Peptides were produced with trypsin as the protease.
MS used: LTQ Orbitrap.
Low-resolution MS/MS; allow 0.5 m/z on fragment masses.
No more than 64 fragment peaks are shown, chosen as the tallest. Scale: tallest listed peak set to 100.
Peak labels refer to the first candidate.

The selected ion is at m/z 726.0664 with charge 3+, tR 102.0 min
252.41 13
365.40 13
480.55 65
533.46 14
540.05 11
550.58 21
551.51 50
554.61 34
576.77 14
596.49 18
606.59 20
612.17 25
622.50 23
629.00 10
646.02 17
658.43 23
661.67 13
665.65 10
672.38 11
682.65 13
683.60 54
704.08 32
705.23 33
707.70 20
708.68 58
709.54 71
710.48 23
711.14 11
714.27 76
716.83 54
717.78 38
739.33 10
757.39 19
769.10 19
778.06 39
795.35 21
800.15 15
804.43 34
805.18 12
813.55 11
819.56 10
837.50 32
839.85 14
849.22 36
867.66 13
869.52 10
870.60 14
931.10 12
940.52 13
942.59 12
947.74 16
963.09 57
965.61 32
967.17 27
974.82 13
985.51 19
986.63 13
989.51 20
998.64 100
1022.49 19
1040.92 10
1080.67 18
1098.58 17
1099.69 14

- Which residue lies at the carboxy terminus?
  Arginine, i.e. R.

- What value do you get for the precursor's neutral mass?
  The neutral mass is 2175.177 Da, from (m/z − 1.00728) × 3.

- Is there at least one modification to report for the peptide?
  Yes, the peptide bears a heavy SILAC label on R20.

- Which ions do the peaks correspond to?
  y2	252.41
y3	365.40
y4	480.55
y5-H2O	533.46
y10(2+)	540.05
y5	551.51
y11(2+)	596.49
b11(2+)	606.59
y6	622.50
y12(2+)	646.02
b6	658.43
b12-H2O(2+)	661.67
y7	709.54
b14-H2O(2+)	769.10
b14(2+)	778.06
b15(2+)	813.55
y8-H2O	819.56
y8	837.50
b16(2+)	849.22
y16(2+)	867.66
b8-NH3	869.52
b18(2+)	963.09
y9	965.61
y18(2+)	974.82
b19(2+)	998.64
b10-H2O	1080.67

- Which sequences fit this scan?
  VETLSQVEVILQQSAADIAR(+6.02) (99%)

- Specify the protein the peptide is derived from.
  Laminin subunit beta-1 (Lamb1, P02469), residues 1551 to 1570.

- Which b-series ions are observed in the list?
  b6, b11, b14, b15, b16, b18 and b19.

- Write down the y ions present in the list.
  y2, y3, y4, y5, y6, y7, y8, y9, y10, y11, y12, y16 and y18.